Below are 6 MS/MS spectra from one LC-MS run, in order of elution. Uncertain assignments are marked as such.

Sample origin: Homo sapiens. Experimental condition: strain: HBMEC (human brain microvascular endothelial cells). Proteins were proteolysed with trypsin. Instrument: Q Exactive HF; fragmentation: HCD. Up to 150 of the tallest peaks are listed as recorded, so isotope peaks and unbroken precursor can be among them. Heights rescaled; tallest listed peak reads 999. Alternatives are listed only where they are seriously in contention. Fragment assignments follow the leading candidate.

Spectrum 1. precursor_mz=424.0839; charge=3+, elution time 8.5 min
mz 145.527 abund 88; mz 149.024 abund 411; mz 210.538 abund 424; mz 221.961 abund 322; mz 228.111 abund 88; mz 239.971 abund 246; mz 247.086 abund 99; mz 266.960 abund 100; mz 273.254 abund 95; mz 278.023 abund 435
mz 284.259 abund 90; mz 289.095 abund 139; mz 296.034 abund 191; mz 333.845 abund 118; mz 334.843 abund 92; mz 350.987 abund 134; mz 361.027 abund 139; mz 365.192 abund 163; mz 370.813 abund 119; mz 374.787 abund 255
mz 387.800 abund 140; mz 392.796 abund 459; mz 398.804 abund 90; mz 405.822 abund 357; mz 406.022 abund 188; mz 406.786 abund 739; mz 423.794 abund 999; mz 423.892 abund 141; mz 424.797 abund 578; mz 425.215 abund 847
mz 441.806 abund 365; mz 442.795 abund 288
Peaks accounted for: no ion series assigned
Best candidate: not identified
Neutral mass: 1269.230 Da

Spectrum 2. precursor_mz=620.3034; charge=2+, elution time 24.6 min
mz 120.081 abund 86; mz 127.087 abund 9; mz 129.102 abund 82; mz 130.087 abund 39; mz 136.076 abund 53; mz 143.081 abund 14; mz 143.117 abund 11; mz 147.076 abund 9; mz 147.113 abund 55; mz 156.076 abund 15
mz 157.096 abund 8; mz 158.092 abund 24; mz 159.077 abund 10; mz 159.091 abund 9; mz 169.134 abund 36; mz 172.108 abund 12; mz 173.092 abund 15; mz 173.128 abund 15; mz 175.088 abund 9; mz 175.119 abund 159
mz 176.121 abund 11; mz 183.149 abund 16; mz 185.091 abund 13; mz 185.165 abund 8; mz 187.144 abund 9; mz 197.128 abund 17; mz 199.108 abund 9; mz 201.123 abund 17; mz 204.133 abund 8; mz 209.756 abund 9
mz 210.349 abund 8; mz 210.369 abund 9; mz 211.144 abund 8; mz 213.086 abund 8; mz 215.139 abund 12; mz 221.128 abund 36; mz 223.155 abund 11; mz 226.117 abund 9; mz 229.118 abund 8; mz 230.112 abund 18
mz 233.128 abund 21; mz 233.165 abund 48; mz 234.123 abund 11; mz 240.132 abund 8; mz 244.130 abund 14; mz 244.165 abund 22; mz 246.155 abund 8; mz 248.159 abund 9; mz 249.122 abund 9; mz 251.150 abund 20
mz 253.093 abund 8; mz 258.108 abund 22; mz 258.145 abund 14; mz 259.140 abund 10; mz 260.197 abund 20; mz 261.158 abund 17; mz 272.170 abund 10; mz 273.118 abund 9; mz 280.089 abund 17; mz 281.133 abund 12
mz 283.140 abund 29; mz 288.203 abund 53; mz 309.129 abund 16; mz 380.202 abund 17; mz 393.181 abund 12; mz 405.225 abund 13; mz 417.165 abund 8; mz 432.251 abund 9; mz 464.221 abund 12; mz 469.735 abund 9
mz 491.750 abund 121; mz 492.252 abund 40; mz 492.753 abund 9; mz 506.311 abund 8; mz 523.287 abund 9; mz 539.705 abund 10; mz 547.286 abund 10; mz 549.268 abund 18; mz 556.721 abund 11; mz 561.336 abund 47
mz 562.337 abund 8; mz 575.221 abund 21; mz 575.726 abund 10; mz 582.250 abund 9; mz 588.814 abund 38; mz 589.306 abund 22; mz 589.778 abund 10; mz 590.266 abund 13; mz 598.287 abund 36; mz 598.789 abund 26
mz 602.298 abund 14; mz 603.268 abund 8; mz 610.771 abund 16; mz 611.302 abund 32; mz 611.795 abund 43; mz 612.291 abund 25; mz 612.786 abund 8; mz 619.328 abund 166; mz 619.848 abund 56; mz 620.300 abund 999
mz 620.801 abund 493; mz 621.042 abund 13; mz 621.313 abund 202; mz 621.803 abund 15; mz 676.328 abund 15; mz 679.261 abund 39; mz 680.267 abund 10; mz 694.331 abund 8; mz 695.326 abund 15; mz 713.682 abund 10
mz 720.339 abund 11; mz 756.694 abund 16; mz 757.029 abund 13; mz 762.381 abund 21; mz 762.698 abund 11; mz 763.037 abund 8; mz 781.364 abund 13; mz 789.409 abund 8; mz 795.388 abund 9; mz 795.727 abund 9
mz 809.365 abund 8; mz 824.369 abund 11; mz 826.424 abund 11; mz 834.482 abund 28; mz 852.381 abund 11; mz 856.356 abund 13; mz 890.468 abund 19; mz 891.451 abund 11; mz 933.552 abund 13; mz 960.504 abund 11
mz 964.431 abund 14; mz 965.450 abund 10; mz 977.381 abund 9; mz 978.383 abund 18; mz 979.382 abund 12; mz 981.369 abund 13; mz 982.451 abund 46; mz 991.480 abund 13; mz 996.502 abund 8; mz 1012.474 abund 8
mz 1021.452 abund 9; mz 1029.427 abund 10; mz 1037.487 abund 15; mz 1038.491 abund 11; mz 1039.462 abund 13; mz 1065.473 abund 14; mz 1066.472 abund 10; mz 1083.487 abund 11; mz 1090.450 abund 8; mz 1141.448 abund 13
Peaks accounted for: no ion series assigned
Best candidate: unassigned
Neutral mass: 1238.592 Da

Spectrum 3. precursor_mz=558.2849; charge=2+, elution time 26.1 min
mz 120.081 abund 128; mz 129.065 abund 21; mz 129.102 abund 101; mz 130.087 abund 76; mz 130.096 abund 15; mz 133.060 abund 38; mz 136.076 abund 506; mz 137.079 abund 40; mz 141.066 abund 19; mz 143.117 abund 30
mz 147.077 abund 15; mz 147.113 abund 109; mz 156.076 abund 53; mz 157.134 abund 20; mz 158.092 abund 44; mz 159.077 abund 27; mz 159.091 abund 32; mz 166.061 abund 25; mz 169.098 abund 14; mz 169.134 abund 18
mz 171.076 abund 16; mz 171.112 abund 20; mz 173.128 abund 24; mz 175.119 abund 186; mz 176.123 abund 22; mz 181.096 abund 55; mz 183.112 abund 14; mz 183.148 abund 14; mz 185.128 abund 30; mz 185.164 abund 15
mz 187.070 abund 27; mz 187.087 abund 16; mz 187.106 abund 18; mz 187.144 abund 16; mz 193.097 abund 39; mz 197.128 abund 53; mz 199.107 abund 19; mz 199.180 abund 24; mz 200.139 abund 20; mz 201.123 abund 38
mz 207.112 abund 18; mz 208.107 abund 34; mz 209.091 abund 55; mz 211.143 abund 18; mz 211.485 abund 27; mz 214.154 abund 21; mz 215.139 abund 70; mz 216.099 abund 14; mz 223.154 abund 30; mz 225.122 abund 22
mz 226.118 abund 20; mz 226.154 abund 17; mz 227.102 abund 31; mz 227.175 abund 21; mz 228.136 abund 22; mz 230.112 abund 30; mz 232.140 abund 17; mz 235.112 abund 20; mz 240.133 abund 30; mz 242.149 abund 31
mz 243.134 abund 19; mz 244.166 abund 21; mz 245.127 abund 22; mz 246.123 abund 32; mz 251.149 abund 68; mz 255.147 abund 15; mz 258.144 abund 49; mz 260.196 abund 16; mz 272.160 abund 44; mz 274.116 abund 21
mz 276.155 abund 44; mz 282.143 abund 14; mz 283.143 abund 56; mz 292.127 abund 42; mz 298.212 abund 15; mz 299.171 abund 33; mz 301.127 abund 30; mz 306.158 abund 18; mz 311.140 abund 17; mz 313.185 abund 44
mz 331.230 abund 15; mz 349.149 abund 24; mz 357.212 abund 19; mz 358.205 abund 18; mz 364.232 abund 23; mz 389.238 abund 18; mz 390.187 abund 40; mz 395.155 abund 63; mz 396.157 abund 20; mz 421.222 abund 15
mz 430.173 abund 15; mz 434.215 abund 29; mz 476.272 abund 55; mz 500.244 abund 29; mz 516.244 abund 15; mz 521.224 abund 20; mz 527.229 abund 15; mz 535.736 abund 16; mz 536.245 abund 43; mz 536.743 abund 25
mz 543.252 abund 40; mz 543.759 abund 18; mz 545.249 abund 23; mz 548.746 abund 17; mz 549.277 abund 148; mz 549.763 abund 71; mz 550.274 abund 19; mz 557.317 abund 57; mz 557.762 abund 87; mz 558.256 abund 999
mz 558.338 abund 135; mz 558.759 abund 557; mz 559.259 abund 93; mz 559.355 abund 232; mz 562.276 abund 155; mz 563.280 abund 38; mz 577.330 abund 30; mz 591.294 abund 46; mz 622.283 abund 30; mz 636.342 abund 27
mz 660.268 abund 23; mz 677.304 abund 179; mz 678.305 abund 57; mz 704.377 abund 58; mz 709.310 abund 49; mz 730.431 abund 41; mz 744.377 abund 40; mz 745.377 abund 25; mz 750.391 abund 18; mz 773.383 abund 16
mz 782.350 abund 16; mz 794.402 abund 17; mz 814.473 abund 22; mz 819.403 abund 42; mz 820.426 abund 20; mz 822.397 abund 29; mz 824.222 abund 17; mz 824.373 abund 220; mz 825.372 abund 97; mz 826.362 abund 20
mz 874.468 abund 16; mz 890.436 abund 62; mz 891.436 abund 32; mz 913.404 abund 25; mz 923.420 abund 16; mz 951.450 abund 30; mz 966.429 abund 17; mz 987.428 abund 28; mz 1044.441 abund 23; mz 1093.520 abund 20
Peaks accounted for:
147.113 → y1 +K
276.155 → y2 +E
389.238 → y3 +L
476.272 → y4 +S
591.294 → y5 +D
704.377 → y6 +L
819.403 → y7 +D
890.436 → y8 +A
226.118 → b2 +QP
129.102 → y1-18
130.087 → y1-17
258.144 → y2-18
208.107 → b2-18
209.091 → b2-17
395.155 → b4-17
622.283 → b6-18
709.310 → b7-18
822.397 → b8-18
951.450 → b9-18
549.277 → parent-18^2
549.763 → parent-17^2
396.157 → b4-17 isotope
891.436 → y8 isotope
Best candidate: QPADLDSLEK [near certain, 99%]
Elemental formula: C47H78N12O19; Calculated mass: 1114.5506 Da; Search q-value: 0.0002; Neutral mass: 1114.555 Da

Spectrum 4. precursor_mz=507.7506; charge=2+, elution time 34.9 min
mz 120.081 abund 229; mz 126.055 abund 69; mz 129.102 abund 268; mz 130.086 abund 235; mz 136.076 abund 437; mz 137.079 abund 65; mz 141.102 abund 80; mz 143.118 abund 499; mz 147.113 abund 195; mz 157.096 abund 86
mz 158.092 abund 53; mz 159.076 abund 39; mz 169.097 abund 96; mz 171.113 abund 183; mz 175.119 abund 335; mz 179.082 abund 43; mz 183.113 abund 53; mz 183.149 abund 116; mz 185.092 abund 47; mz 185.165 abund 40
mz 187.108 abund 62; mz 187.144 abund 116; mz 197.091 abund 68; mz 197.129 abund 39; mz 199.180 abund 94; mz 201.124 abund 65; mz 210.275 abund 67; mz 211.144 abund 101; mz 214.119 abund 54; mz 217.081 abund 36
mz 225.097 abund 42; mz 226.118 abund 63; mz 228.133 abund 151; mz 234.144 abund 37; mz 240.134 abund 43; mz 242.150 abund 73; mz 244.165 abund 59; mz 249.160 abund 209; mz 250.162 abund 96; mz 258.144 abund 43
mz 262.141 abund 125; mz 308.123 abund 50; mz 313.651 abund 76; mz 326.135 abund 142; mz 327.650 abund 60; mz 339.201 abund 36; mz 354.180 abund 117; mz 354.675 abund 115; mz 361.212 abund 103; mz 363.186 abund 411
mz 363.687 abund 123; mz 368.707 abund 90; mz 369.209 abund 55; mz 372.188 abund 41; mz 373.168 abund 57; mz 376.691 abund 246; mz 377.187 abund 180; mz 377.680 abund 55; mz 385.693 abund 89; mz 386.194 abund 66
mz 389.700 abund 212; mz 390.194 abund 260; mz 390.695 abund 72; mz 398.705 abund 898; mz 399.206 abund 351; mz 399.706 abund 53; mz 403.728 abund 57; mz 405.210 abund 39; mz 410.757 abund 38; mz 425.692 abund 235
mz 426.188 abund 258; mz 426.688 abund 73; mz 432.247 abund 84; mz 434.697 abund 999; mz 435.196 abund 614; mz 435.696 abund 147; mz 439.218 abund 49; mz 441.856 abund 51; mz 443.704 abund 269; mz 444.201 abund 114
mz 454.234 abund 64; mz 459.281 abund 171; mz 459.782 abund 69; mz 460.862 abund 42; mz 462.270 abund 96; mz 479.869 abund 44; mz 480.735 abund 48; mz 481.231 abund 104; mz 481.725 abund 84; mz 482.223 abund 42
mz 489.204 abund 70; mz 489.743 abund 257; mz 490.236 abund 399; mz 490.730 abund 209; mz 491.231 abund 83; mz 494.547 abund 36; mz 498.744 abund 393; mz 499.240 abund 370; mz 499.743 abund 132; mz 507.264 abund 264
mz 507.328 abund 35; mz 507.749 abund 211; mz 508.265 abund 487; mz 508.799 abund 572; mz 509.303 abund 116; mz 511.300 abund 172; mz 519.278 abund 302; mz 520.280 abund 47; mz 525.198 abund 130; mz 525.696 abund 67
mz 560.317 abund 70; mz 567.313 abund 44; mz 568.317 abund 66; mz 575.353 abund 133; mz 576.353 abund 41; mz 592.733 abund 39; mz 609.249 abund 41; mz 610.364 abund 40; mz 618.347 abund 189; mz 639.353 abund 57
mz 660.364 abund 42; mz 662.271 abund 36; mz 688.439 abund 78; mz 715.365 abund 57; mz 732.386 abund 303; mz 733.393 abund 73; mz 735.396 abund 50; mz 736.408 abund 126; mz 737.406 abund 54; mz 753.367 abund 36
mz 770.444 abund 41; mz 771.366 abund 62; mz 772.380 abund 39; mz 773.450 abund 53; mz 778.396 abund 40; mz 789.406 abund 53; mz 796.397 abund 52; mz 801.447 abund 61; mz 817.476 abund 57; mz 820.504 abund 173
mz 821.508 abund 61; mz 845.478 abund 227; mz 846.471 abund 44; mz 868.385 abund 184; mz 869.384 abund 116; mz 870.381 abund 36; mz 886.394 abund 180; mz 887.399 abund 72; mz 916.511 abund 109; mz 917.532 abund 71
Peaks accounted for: no ion series assigned
Best candidate: no peptide assigned
Neutral mass: 1013.487 Da

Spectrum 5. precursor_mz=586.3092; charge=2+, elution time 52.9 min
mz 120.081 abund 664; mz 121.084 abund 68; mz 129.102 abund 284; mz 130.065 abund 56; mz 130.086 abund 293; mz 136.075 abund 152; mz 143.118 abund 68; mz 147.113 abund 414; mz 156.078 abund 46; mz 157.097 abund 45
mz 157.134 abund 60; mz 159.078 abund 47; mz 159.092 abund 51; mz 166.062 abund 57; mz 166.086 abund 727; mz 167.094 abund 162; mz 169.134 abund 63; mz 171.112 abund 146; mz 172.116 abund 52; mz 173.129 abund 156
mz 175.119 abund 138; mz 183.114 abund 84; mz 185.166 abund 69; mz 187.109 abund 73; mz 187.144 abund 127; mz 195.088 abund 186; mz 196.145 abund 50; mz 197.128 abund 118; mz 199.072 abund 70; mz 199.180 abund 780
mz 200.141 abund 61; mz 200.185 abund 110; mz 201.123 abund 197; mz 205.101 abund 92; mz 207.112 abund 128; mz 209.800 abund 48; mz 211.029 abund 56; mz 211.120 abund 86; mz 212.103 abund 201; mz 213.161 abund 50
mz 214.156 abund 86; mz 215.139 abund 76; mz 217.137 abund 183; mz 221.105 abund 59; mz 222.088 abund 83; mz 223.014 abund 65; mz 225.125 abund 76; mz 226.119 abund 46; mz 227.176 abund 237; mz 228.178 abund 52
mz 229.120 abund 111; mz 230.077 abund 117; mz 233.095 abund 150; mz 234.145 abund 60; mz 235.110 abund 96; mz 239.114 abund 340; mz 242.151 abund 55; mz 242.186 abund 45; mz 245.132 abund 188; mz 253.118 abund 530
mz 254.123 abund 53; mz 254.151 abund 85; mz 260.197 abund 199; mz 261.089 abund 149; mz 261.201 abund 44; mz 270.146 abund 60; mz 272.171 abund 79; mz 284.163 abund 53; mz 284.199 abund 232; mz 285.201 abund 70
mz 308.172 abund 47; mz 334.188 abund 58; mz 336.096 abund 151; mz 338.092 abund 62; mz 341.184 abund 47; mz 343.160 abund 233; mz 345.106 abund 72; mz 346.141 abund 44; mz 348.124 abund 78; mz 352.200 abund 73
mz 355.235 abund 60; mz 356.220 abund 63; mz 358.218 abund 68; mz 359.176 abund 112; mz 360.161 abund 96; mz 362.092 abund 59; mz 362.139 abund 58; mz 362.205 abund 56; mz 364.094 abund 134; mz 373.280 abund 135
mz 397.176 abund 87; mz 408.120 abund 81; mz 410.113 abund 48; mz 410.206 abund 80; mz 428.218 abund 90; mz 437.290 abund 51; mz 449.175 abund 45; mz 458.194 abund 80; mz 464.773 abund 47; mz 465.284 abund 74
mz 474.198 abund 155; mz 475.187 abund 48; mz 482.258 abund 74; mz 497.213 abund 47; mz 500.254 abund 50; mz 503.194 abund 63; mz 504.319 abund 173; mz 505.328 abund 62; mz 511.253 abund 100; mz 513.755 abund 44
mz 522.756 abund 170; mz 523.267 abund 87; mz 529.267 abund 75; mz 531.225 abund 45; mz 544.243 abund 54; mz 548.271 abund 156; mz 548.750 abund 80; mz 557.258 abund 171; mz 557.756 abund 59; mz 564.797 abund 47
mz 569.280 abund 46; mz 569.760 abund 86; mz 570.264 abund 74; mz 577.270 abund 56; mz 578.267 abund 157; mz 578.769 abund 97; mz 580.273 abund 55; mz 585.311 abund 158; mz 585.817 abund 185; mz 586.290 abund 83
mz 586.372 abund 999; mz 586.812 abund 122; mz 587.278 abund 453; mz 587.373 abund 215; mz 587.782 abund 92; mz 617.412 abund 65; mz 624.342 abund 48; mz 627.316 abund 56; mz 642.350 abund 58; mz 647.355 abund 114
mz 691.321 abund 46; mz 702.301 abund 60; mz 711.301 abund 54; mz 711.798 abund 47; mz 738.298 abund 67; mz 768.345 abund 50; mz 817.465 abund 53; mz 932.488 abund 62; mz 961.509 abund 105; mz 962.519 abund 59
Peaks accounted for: no ion series assigned
Best candidate: no confident match
Neutral mass: 1170.604 Da

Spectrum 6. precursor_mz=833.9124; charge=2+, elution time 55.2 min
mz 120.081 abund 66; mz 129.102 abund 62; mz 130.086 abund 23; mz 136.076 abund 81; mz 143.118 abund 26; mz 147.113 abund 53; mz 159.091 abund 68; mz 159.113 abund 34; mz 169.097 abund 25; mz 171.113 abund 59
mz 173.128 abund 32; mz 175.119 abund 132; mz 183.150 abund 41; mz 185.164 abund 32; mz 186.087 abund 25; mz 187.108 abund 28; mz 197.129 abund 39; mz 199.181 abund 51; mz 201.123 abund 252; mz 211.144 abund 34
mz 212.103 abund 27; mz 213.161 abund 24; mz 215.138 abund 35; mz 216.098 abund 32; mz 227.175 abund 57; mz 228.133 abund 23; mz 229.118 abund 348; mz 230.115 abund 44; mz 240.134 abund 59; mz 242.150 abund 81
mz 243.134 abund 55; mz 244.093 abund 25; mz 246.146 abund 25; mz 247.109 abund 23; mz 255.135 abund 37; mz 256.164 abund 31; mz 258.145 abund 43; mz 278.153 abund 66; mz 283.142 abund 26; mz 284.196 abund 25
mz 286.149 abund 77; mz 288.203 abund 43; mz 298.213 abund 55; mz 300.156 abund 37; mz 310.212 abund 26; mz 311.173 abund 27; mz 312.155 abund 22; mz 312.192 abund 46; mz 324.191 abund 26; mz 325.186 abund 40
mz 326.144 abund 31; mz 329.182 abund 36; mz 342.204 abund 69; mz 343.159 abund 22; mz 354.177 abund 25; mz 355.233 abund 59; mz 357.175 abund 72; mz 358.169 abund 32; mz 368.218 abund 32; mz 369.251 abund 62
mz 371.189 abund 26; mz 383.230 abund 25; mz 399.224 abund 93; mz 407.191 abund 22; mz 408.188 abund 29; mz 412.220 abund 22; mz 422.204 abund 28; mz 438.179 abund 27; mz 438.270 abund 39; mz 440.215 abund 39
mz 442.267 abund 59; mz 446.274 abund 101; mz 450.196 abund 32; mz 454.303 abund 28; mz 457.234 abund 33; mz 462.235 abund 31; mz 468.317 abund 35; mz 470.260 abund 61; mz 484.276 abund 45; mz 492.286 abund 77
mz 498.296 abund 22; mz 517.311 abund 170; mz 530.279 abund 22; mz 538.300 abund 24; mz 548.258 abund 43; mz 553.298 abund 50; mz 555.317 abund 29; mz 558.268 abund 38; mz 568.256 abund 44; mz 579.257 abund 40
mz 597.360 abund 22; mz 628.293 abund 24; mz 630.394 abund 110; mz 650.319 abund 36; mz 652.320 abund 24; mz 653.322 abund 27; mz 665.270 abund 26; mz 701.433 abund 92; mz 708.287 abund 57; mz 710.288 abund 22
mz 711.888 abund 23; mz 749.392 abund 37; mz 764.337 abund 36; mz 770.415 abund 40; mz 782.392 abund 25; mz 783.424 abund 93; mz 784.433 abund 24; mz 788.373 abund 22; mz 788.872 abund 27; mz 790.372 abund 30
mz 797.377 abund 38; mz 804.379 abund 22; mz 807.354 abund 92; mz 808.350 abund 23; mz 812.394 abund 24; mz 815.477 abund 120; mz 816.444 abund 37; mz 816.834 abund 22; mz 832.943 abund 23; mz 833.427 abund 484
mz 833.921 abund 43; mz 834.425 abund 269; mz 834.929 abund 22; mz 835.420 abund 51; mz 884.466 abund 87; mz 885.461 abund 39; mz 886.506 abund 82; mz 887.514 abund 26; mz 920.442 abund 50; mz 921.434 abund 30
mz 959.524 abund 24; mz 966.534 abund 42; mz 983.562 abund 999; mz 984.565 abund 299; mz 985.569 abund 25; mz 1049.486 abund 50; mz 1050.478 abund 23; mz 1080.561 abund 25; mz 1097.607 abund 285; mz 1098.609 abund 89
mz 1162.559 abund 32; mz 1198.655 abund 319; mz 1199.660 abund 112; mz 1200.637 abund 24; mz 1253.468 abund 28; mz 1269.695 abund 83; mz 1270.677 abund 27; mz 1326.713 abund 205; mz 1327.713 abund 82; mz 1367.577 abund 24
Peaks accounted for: no ion series assigned
Best candidate: not identified
Neutral mass: 1665.810 Da